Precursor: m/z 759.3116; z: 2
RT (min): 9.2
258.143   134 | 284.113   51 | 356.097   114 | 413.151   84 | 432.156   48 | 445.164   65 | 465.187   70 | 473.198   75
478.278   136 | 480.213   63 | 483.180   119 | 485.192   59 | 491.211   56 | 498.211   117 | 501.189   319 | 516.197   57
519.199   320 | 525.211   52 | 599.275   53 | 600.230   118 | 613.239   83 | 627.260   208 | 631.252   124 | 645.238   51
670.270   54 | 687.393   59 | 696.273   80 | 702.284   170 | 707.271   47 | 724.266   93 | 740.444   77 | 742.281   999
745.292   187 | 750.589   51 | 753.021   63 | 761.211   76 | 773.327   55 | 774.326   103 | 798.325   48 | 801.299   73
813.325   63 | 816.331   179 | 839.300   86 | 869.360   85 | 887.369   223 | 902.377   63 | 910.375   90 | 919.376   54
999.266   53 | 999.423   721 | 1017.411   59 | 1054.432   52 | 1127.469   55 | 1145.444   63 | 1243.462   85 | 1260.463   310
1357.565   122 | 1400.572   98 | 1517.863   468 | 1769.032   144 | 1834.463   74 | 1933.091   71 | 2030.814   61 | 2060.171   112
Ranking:
* SSESGAPEAAEEDPAA - very strong
Modified residues: none
Precursor error: -5.2 ppm
Matched intensity: 41%
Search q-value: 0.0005
Protein match: Clathrin light chain B (Cltb, Q6IRU5)
Organism: Mus musculus
Order taken from the database: S1-S4, G5-A6, P14-A16
Annotated peaks:
258.143   134 [y3] | 284.113   51 [?] | 356.097   114 [?] | 413.151   84 [?] | 432.156   48 [?] | 445.164   65 [?] | 465.187   70 [?] | 473.198   75 [?]
478.278   136 [?] | 480.213   63 [?] | 483.180   119 [?] | 485.192   59 [?] | 491.211   56 [?] | 498.211   117 [?] | 501.189   319 [b6-H2O] | 516.197   57 [?]
519.199   320 [b6] | 525.211   52 [?] | 599.275   53 [?] | 600.230   118 [?] | 613.239   83 [y6-H2O] | 627.260   208 [int PEAAEE] | 631.252   124 [y6] | 645.238   51 [?]
670.270   54 [?] | 687.393   59 [?] | 696.273   80 [?] | 702.284   170 [y7] | 707.271   47 [?] | 724.266   93 [?] | 740.444   77 [?] | 742.281   999 [?]
745.292   187 [b8] | 750.589   51 [?] | 753.021   63 [?] | 761.211   76 [?] | 773.327   55 [y8] | 774.326   103 [?] | 798.325   48 [b9-H2O] | 801.299   73 [?]
813.325   63 [?] | 816.331   179 [b9] | 839.300   86 [?] | 869.360   85 [b10-H2O] | 887.369   223 [b10] | 902.377   63 [y9] | 910.375   90 [?] | 919.376   54 [?]
999.266   53 [?] | 999.423   721 [y10] | 1017.411   59 [?] | 1054.432   52 [?] | 1127.469   55 [y12] | 1145.444   63 [b12] | 1243.462   85 [?] | 1260.463   310 [b13]
1357.565   122 [?] | 1400.572   98 [?] | 1517.863   468 [?] | 1769.032   144 [?] | 1834.463   74 [?] | 1933.091   71 [?] | 2030.814   61 [?] | 2060.171   112 [?]

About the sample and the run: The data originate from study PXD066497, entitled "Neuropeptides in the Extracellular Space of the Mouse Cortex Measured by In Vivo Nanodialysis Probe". Source species: Mus musculus. Proteolytic digestion was not part of the sample preparation. The experiment used timsTOF Pro as its mass spectrometer.